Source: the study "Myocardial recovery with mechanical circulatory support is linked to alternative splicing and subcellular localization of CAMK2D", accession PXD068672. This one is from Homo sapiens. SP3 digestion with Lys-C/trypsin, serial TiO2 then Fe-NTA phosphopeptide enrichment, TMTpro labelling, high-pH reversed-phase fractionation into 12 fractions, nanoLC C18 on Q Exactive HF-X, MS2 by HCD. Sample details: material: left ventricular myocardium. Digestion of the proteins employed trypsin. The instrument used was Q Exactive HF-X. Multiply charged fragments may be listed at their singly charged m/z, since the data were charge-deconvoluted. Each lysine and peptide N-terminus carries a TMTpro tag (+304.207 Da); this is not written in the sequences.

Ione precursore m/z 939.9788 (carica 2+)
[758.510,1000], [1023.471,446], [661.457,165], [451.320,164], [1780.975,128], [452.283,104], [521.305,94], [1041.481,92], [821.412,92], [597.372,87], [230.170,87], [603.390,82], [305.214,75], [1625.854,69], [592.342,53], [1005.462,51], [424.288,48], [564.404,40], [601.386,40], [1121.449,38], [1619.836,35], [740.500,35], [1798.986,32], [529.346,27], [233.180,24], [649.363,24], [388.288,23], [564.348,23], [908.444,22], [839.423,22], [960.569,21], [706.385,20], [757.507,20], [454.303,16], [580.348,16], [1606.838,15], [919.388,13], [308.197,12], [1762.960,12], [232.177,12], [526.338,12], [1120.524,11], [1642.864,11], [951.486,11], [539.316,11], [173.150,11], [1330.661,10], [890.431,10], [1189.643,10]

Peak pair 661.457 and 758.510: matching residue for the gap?
Difference 97.053, in line with proline (P) (residue mass 97.053).

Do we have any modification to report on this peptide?
Yes, the peptide has phosphorylation on S2.

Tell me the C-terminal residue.
It is lysine (K).

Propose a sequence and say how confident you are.
1. FS(ph)AGGDSDPPLK - 99%

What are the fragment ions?
451.320 (y1), 564.404 (y2), 661.457 (y3), 758.510 (y4), 960.569 (y6), 1189.643 (y9), 452.283 (b1), 919.388 (b6), 1121.449 (b8), 740.500 (y4-H2O), 521.305 (b2-H3PO4), 592.342 (b3-H3PO4), 649.363 (b4-H3PO4), 706.385 (b5-H3PO4), 821.412 (b6-H3PO4), 908.444 (b7-H3PO4), 1023.471 (b8-H3PO4), 1120.524 (b9-H3PO4), 1330.661 (b11-H3PO4), 424.288 (a1), 308.197 (int PPL), 305.214 (cleaved tag)

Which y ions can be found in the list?
y1, y2, y3, y4, y6 and y9.

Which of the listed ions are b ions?
b1, b6 and b8.